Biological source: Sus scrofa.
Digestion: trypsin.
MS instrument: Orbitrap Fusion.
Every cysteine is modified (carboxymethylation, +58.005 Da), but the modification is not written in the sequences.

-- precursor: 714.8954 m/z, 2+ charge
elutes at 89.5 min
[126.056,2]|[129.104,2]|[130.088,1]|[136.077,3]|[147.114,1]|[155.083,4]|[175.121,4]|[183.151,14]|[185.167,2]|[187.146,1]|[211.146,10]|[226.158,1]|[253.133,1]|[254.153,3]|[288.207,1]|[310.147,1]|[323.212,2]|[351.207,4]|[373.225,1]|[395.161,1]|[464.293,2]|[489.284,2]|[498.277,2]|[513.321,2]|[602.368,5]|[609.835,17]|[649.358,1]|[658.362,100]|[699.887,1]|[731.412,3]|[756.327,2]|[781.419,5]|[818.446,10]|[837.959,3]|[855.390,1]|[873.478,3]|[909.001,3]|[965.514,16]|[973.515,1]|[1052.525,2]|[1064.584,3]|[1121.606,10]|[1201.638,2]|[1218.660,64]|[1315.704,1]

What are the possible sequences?
1. IPPGVFSELSNLR (prob. 99%)

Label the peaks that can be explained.
y12++	658.362
y11+	1218.660
y11++	609.835
y8+	965.514
a2+	183.151
y7+	818.446
y10+	1121.606
b2+	211.146
y5+	602.368
y1+	175.121
internal-PG	155.083
internal-PPGV	351.207
internal-PGV	254.153
y9+	1064.584
y6+	731.412
y4+	489.284
y11-NH3+	1201.638
b5+	464.293
internal-PPGVF	498.277
y12+	1315.704
y2+	288.207
y12-H2O++	649.358

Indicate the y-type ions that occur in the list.
y1, y2, y4, y5, y6, y7, y8, y9, y10, y11 and y12.

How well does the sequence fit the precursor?
The theoretical m/z is 714.8959, which gives an error of -0.7 ppm.

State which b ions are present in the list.
b2 and b5.